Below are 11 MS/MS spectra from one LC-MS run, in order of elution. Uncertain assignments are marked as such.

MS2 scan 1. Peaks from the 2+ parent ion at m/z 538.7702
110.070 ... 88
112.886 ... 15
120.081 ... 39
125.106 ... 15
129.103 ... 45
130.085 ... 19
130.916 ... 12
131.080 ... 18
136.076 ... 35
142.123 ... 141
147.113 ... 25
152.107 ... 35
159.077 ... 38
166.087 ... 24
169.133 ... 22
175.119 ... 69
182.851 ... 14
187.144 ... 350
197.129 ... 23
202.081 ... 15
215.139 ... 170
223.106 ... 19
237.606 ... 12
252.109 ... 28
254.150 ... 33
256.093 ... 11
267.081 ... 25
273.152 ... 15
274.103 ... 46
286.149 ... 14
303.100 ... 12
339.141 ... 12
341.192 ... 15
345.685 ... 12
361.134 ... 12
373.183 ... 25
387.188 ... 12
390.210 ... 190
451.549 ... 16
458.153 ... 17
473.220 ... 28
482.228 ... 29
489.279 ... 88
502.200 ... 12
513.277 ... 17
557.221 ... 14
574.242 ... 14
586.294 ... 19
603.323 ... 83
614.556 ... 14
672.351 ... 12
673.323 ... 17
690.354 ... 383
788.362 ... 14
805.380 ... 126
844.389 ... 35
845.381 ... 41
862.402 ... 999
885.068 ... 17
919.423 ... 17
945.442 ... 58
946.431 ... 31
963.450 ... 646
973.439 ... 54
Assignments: 131.08 is internal TG-CO, 159.08 is internal TG, 175.12 is y1, 187.14 is a2, 197.13 is b2-H2O, 202.08 is internal SN, 215.14 is b2, 254.15 is b3-H2O, 256.09 is internal TGD-H2O, 274.10 is internal TGD, 286.15 is y2-NH3, 361.13 is internal TGDS, 373.18 is y3-NH3, 387.19 is b4, 390.21 is y3, 473.22 is y9-H2O 2+, 482.23 is y9 2+, 489.28 is y4, 586.29 is y5-NH3, 603.32 is y5, 673.32 is y6-NH3, 690.35 is y6, 788.36 is y7-NH3, 805.38 is y7, 844.39 is y8-H2O, 845.38 is y8-NH3, 862.40 is y8, 945.44 is y9-H2O, 946.43 is y9-NH3, 963.45 is y9
Candidate: ITGDSNVSQR
Certainty: confident
Monoisotopic mass: 1075.5258 Da; Share of listed intensity explained: 80%; Taxon: Saccharomyces cerevisiae; Measured neutral mass: 1075.526 Da

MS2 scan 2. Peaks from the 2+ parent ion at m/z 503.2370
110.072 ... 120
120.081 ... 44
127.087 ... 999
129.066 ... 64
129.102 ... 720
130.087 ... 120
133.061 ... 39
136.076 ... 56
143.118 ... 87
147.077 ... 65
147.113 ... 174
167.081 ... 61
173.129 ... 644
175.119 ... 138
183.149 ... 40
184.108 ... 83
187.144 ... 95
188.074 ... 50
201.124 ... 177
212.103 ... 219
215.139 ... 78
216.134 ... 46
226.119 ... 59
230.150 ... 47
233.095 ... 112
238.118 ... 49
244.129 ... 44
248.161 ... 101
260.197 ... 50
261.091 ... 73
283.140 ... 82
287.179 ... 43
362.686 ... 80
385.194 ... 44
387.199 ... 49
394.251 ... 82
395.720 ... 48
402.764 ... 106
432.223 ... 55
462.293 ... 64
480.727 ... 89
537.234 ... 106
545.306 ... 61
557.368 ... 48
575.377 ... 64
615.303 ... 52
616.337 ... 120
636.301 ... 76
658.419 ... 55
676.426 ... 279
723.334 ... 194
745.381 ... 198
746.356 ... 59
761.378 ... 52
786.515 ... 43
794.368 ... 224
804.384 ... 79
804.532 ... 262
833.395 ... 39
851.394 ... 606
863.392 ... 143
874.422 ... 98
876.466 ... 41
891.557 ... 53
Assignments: 175.12 is y1, 233.10 is a2, 261.09 is b2, 432.22 is y3, 545.31 is y4, 616.34 is y5, 745.38 is y6, 874.42 is y7
Candidate: MEEAIEQR
Certainty: fairly confident
Monoisotopic mass: 1004.4597 Da; Share of listed intensity explained: 10%; Taxon: Saccharomyces cerevisiae; Measured neutral mass: 1004.459 Da

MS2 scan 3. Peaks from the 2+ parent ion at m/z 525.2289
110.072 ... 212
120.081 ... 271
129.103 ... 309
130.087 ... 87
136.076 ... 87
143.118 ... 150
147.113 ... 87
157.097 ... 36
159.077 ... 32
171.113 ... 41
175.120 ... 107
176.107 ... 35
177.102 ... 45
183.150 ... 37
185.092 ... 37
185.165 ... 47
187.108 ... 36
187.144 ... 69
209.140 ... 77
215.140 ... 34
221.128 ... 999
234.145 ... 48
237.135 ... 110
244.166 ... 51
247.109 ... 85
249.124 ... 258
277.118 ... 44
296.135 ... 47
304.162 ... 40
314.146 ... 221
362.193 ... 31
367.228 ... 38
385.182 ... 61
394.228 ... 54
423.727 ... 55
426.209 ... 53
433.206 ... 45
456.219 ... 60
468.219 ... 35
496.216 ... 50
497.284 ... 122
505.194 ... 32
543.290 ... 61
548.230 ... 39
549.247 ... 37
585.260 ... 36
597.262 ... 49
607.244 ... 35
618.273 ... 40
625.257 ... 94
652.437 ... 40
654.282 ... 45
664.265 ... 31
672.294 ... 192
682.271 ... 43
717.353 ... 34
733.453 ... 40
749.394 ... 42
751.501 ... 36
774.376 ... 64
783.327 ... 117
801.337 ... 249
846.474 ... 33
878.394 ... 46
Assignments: 110.07 is imm(H), 120.08 is imm(F), 159.08 is y2-H2O, 221.13 is a2, 249.12 is b2, 277.12 is internal FE, 296.14 is y3-H2O, 314.15 is y3, 385.18 is y4, 456.22 is y5, 585.26 is y6, 654.28 is y7-H2O, 672.29 is y7, 783.33 is y8-H2O, 801.34 is y8
Candidate: TFESEAAHGT
Certainty: confident
Monoisotopic mass: 1048.4462 Da; Share of listed intensity explained: 49%; Measured neutral mass: 1048.443 Da

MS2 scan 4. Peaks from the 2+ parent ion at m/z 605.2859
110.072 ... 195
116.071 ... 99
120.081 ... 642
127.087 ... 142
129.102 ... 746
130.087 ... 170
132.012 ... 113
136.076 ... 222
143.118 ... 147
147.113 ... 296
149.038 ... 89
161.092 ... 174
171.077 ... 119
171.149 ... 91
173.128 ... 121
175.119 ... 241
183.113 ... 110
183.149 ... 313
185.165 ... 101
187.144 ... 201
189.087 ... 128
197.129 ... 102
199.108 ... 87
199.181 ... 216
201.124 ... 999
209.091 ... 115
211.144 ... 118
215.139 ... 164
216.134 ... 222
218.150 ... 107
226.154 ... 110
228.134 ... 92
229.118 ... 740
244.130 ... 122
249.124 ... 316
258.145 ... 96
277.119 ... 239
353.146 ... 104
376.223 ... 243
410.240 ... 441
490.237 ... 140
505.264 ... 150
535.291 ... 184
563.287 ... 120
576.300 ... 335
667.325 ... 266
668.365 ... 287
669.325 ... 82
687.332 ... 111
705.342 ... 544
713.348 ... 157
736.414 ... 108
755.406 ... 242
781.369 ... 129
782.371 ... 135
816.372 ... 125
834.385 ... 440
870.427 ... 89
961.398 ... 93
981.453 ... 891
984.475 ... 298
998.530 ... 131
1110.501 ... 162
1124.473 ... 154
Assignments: 120.08 is imm(F), 129.10 is y1-H2O, 130.09 is y1-NH3, 147.11 is y1, 201.12 is a2, 218.15 is y2, 229.12 is b2, 244.13 is y5-H2O 2+, 249.12 is internal EF-CO, 277.12 is internal EF, 376.22 is y4, 505.26 is y5, 576.30 is y6, 687.33 is y7-H2O, 705.34 is y7, 816.37 is y8-H2O, 834.39 is y8, 981.45 is y9, 1110.50 is y10
Candidate: VEFEEAESAAK
Certainty: confident
Monoisotopic mass: 1208.5561 Da; Share of listed intensity explained: 51%; Taxon: Saccharomyces cerevisiae; Measured neutral mass: 1208.557 Da

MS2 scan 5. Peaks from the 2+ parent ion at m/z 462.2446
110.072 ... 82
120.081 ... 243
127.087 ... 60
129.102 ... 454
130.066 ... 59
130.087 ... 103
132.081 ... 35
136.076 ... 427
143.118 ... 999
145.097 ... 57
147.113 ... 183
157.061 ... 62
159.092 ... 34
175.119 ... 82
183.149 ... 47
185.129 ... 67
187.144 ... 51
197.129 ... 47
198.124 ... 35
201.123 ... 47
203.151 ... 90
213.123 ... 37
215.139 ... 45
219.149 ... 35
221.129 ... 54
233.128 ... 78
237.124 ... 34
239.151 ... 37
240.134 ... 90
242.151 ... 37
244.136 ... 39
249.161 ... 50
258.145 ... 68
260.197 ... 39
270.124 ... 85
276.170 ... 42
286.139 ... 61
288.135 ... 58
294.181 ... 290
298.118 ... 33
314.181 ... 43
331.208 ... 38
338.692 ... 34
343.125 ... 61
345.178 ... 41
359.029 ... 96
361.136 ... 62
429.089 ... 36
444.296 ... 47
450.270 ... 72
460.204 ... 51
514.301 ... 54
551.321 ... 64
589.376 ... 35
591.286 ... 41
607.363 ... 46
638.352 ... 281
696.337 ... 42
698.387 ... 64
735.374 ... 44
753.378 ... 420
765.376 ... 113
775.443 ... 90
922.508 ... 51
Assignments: 120.08 is imm(F), 129.10 is y1-H2O, 130.09 is y1-NH3, 143.12 is a2, 147.11 is y1, 258.15 is a3, 276.17 is y2-H2O, 286.14 is b3, 294.18 is y2, 345.18 is internal STGV, 361.14 is internal DSTG, 450.27 is y4, 551.32 is y5, 638.35 is y6, 735.37 is y7-H2O, 753.38 is y7
Candidate: AVDSTGVFK
Certainty: confident
Monoisotopic mass: 922.4760 Da; Share of listed intensity explained: 54%; Taxon: Saccharomyces cerevisiae; Measured neutral mass: 922.475 Da

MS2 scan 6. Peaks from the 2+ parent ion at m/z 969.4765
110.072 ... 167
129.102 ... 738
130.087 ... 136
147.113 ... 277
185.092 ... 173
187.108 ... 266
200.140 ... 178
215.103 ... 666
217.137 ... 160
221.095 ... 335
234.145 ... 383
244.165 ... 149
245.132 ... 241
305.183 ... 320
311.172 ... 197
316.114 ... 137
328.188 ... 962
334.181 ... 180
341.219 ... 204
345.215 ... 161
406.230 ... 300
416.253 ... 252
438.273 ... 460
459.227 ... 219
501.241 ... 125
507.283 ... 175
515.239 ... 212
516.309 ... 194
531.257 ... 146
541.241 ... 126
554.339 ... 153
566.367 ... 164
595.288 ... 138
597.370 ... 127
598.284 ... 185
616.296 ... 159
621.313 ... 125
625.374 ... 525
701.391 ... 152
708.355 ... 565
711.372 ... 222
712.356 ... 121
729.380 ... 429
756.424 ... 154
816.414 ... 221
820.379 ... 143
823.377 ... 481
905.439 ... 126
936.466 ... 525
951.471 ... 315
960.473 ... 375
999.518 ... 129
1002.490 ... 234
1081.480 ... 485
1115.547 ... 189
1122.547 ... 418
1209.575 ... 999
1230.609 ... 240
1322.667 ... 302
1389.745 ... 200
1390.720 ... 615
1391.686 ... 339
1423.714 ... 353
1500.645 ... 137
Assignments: 129.10 is y1-H2O, 130.09 is y1-NH3, 147.11 is y1, 200.14 is b2, 234.15 is y2, 305.18 is y3, 311.17 is b3-H2O, 316.11 is internal EE[+57.0215], 406.23 is y4, 507.28 is y5, 598.28 is b5-H2O, 616.30 is b5, 708.36 is y7, 711.37 is b6-H2O, 712.36 is y13 2+, 729.38 is b6, 816.41 is b7, 823.38 is y8, 905.44 is y16 2+, 936.47 is y9, 960.47 is p-H2O 2+, 1002.49 is b8, 1122.55 is y10, 1209.58 is y11, 1230.61 is b10, 1322.67 is y12, 1423.71 is y13
Candidate: KAEE[+57.0215]TISWLDSNTTASK
Certainty: leaning
Other contenders: KAE[+57.0215]ETISWLDSNTTASK [doubtful]
Localization is not certain.
Measured neutral mass: 1936.938 Da

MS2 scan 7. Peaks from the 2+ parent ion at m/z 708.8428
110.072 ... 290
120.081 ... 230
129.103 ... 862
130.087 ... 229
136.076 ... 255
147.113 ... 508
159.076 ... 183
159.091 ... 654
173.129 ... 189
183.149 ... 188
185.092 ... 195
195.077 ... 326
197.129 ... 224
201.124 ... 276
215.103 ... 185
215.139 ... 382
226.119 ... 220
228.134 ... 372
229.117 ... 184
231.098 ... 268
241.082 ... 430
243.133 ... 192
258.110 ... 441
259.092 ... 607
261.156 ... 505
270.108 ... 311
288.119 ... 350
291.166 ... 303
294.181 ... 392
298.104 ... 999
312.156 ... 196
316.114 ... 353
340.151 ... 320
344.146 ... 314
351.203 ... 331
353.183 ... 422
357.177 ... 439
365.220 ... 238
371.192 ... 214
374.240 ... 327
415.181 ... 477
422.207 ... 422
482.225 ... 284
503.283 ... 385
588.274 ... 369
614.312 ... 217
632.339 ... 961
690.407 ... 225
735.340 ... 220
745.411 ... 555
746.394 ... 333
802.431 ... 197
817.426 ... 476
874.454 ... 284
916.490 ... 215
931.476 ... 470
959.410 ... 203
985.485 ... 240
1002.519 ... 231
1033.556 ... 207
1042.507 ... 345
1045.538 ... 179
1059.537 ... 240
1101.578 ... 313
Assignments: none
Candidate: unidentified
Measured neutral mass: 1415.671 Da

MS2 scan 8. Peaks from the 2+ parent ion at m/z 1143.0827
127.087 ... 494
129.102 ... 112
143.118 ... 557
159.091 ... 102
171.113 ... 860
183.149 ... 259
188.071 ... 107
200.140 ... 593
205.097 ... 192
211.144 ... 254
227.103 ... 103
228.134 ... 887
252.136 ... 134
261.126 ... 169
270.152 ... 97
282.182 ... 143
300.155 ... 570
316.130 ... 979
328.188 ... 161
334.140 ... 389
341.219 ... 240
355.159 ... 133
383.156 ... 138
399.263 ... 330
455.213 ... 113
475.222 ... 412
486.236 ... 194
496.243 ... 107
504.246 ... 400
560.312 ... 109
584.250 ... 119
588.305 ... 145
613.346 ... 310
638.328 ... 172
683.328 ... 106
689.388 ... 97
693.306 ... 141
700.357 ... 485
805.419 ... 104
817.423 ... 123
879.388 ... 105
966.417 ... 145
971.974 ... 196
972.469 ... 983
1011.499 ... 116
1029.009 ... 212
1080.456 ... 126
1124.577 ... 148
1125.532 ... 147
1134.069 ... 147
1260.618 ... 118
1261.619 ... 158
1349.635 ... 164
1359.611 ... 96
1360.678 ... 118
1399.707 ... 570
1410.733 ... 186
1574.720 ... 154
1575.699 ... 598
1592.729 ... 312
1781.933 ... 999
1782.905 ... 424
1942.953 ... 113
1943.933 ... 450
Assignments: 129.10 is y1-H2O, 200.14 is a2, 228.13 is b2, 341.22 is b3, 560.31 is y5, 683.33 is internal PEDLEV, 972.47 is y17 2+, 1029.01 is y18 2+, 1134.07 is p-NH3 2+, 1261.62 is y11, 1360.68 is y12, 1943.93 is y17
Candidate: NIIPEDLEVAKEDQ[+0.9840]EGEQVK as its M+1 isotope
Certainty: doubtful
Measured neutral mass: 2284.151 Da (M+1 peak)

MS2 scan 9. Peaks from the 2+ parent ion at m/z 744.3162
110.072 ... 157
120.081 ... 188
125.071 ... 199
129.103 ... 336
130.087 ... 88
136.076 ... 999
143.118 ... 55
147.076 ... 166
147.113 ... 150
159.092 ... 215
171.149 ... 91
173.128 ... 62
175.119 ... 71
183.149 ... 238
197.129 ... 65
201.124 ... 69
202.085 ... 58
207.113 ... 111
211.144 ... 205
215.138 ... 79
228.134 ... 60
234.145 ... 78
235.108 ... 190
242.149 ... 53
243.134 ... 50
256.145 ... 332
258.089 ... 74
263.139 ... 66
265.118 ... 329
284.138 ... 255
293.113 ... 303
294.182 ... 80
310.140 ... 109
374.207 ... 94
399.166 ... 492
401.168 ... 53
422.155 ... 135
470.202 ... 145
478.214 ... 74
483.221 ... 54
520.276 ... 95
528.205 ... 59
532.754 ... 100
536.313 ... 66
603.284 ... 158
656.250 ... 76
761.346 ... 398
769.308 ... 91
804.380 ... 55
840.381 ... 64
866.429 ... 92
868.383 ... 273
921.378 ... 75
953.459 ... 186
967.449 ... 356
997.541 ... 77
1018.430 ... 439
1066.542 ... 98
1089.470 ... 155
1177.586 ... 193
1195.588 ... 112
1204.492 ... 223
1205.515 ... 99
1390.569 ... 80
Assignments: 129.10 is y1-H2O, 130.09 is y1-NH3, 147.11 is y1, 159.09 is imm(W), 234.15 is y2, 256.15 is a2, 284.14 is b2, 399.17 is b3, 470.20 is b4, 478.21 is y4, 528.21 is internal PWDE, 656.25 is internal PC[+57.0215]PWD, 761.35 is y6, 921.38 is y7, 1018.43 is y8, 1089.47 is y9, 1204.49 is y10, 1390.57 is y11
Candidate: PWDAPC[+57.0215]PWDESK
Certainty: confident
Monoisotopic mass: 1486.6187 Da; Share of listed intensity explained: 36%; Taxon: Saccharomyces cerevisiae; Measured neutral mass: 1486.618 Da

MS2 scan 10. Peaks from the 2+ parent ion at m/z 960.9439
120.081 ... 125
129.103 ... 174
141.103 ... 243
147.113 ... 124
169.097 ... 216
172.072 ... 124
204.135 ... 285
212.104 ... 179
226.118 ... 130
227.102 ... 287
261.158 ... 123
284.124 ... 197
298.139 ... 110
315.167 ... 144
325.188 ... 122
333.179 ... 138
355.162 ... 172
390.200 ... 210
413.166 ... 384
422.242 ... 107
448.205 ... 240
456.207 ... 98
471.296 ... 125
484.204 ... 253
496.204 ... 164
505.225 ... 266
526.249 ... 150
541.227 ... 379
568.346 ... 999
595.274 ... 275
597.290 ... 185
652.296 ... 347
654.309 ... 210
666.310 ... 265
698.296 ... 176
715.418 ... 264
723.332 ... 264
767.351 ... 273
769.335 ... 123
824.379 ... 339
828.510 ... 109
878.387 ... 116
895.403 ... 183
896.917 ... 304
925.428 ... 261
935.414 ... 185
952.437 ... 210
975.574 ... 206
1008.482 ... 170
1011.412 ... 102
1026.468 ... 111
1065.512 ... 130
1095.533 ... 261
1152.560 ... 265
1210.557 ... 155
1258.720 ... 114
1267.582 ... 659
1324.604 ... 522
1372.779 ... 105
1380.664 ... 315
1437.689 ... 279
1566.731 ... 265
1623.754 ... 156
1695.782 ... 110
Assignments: none
Candidate: no confident match
Measured neutral mass: 1919.873 Da

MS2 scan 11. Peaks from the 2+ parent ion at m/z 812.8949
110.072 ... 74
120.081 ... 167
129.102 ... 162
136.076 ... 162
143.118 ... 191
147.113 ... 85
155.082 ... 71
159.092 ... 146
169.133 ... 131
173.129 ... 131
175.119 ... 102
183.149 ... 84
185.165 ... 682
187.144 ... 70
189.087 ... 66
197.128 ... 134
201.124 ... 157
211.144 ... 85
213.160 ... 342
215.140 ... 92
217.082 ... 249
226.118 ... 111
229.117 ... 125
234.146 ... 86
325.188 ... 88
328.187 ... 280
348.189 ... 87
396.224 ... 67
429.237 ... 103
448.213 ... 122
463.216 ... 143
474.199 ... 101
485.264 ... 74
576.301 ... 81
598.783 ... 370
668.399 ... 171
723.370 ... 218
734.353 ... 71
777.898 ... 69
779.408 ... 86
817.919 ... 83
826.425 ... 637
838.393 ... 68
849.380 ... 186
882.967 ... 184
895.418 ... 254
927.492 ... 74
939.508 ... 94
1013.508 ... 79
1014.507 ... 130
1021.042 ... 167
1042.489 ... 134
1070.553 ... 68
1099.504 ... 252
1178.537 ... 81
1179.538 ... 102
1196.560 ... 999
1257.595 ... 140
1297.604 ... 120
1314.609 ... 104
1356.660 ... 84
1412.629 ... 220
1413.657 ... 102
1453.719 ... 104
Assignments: 120.08 is imm(F), 129.10 is y1-H2O, 147.11 is y1, 155.08 is internal PG, 185.17 is a2, 189.09 is internal DT-CO, 201.12 is internal ID-CO, 213.16 is b2, 217.08 is internal DT, 229.12 is internal ID, 234.15 is y2, 328.19 is b3, 348.19 is y3, 429.24 is b4, 448.21 is y8 2+, 463.22 is y4, 474.20 is internal PGFGD, 576.30 is y5, 598.78 is y11 2+, 723.37 is y6, 838.39 is y7, 895.42 is y8, 1042.49 is y9, 1099.50 is y10, 1178.54 is y11-H2O, 1179.54 is y11-NH3, 1196.56 is y11, 1297.60 is y12, 1412.63 is y13
Candidate: VIDTPGFGDFIDNSK
Certainty: confident
Monoisotopic mass: 1623.7781 Da; Share of listed intensity explained: 58%; Taxon: Saccharomyces cerevisiae; Measured neutral mass: 1623.775 Da

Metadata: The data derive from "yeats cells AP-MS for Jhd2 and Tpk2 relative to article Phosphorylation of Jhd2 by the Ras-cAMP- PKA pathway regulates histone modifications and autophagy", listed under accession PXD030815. Taxonomy: Saccharomyces cerevisiae. Sample conditions: material: affinity-purified protein complexes from cell lysate; medium: YPD rich medium; time: grown to OD600 1.0; extract: anti-FLAG or IgG bead affinity purification, on-bead trypsin digest. The peptides result from digestion with trypsin. Precursors were fragmented using HCD; instrument: Q Exactive HF.